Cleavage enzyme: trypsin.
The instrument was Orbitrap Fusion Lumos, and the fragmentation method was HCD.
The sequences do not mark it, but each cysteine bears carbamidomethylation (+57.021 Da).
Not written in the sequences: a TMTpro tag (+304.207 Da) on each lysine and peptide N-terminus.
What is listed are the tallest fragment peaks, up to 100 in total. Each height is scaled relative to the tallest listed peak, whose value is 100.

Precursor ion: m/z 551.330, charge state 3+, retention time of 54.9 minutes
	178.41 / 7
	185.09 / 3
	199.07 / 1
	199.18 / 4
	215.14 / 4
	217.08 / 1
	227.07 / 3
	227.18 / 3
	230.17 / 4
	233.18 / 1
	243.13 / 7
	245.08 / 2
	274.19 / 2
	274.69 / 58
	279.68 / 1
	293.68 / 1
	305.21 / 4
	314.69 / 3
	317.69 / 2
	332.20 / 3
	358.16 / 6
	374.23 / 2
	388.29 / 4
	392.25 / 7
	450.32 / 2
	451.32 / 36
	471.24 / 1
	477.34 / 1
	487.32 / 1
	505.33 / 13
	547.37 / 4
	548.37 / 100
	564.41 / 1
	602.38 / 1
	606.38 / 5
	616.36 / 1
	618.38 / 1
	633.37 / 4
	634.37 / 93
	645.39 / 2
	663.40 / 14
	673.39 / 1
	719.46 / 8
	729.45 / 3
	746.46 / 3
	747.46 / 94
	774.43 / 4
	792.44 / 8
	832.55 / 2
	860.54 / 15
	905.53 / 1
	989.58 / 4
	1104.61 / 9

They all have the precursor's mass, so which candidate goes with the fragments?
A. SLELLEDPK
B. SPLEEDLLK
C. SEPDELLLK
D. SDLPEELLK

Best fit: A

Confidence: 99%
Assignments:
y1 451.32
y2 548.37
y2^2 274.69
y3 663.40
y3^2 332.20
y4 792.44
y5 905.53
b1 392.25
b2 505.33
b3 634.37
b4 747.46
b5 860.54
b6 989.58
b7 1104.61
y3-H2O 645.39
y4-H2O 774.43
b2-H2O 487.32
b3-H2O 616.36
b4-H2O 729.45
a2 477.34
a3 606.38
a4 719.46
a5 832.55
int. LL-CO 199.18
int. LE-CO 215.14
int. ED-CO 217.08
int. ED-H2O 227.07
int. LL 227.18
int. LE 243.13
int. ED 245.08
int. LED 358.16
int. LLED 471.24
whole tag 305.21